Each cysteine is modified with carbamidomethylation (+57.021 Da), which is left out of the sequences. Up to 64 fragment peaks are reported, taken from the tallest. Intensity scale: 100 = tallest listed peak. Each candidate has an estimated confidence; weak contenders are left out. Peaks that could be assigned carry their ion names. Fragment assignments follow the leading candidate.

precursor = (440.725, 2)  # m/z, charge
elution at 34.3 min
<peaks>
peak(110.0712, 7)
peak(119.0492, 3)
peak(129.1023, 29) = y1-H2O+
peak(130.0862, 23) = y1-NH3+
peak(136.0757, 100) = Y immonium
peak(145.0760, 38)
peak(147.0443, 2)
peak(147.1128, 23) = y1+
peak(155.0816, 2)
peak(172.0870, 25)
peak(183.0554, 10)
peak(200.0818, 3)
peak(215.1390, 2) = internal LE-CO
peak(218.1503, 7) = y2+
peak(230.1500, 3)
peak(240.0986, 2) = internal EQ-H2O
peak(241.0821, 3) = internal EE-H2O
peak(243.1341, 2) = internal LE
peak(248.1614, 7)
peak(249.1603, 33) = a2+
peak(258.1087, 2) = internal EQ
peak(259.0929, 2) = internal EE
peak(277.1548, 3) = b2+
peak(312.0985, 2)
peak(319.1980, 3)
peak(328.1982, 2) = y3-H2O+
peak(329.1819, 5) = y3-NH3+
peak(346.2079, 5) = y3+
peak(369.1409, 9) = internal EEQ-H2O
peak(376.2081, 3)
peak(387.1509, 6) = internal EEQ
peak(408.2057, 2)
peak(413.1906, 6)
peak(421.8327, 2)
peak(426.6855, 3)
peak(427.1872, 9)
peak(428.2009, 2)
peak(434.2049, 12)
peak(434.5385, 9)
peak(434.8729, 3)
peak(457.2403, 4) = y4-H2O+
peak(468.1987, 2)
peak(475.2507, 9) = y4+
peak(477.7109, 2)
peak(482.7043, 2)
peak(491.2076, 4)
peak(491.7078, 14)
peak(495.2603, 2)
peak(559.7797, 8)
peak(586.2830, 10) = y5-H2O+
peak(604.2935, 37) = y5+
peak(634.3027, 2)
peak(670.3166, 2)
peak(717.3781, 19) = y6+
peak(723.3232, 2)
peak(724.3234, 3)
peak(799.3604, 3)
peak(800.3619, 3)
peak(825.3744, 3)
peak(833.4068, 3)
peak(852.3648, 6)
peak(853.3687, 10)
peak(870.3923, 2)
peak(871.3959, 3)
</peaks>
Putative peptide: YLEEQAK
How sure: 99%
PTMs: none | Share of listed intensity explained: 59% | Bonds covered: 6 of 6 | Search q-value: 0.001 | From protein: Chaperone protein HtpG (htpG, A0A857DKR0) | Protein's organism: Dehalobacter restrictus | Neutral mass: 879.435 Da

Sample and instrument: Sampled organism(s): Dehalobacter restrictus. Sonication lysis, ultracentrifugation into soluble and membrane fractions, RapiGest, reduction/alkylation, Trypsin/LysC digestion, C18 stage tip; nanoLC C18 150 min gradient on Orbitrap Exploris 480, DDA top10 HCD. enzyme=trypsin. The mass spectrometer used was Orbitrap Exploris 480, with HCD as the fragmentation method.